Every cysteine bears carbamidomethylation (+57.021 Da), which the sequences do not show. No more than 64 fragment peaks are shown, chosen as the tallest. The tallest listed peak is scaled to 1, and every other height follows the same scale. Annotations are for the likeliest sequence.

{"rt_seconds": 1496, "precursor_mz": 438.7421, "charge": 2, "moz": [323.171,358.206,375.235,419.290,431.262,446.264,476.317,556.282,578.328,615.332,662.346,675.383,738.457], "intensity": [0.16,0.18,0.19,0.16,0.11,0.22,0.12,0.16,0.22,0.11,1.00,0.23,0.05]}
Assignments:
- y3+ +ISR, 375.235
- y4+ +A, 446.264
- y6+ +TD, 662.346
- b6+, 615.332
- y3-NH3+, 358.206
Peptide: TITDAISR (confidence 99%)
Formula: C36H65N11O14 | Explained intensity: 59% | Measured neutral mass: 875.470 Da | Order not fixed by the main ion series: T1-I2, T3-D4, S7-R8

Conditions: Origin (species): Flavobacterium johnsoniae. The sample: medium: CYE medium. Digest: trypsin. Measurements were performed with timsTOF Pro as the instrument.